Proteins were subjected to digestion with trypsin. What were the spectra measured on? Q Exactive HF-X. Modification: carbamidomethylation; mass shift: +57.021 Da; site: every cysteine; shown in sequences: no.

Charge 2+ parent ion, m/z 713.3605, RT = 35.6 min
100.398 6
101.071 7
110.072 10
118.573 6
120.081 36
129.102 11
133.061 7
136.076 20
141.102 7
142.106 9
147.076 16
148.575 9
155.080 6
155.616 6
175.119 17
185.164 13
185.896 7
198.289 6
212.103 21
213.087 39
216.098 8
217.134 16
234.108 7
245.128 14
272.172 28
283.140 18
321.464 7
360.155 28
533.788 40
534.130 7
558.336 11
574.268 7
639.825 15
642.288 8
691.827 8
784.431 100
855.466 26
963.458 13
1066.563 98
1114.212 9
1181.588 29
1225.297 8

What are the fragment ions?
175.12 [y1]; 558.34 [y5]; 784.43 [y7]; 855.47 [y8]; 1066.56 [y10]; 533.79 [y10²⁺]; 1181.59 [y11]; 639.83 [y12²⁺]; 245.13 [b2]; 360.16 [b3]; 642.29 [b6]; 217.13 [a2]; 212.10 [internal-PN]; 213.09 [internal-PD]; 283.14 [internal-PNA]; 101.07 [Imm-Q]; 120.08 [Imm-F]

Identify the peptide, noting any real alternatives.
{"FPDPNAPEAQAIR": "confident, 99%"}

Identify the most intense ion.
It is y7 at m/z 784.431: the last 7 residues (PEAQAIR), charge 1+.